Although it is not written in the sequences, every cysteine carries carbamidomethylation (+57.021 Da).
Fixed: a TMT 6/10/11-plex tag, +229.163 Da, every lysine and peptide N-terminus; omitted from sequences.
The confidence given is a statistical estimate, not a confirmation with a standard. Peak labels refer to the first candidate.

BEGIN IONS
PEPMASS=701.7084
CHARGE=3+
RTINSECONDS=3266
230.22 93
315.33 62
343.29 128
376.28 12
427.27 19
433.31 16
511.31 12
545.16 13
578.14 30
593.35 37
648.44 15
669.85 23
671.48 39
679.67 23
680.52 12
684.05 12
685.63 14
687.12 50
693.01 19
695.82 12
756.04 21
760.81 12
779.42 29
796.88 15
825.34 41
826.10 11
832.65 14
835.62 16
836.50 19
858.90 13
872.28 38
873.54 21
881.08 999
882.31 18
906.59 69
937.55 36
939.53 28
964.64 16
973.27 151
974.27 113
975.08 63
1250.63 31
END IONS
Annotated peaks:
y14^2	881.08
b1	343.29
a1	315.33
y3	593.35
y9	1250.63
y5	779.42
y6	939.53
b12^2	756.04
Leading candidate: IPAGERPTICGECGK, very high
Formula: C83[13C]8H153N23[15N]2O27S2
Calculated monoisotopic mass: 2102.1018 Da
Precursor error: +0.7 ppm
Explained intensity: 55%
Backbone bonds with an ion: 5 of 14
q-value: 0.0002
Protein match: Zinc finger protein 48 (ZNF48, Q96MX3)
Location: 185-199
Species: Homo sapiens
Order taken from the database: P2-R6, P7-I9, G11-E12, C13-K15

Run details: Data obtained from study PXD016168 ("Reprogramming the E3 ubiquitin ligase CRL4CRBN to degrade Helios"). The sample is from Homo sapiens. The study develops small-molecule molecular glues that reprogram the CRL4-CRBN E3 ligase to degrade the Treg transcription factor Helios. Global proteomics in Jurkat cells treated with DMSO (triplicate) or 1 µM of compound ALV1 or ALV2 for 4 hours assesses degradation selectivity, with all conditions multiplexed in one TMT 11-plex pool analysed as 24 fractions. Protease: trypsin. Instrument and fragmentation method: Orbitrap Fusion Lumos, CID. Expect fragment mass errors of up to 0.5 m/z.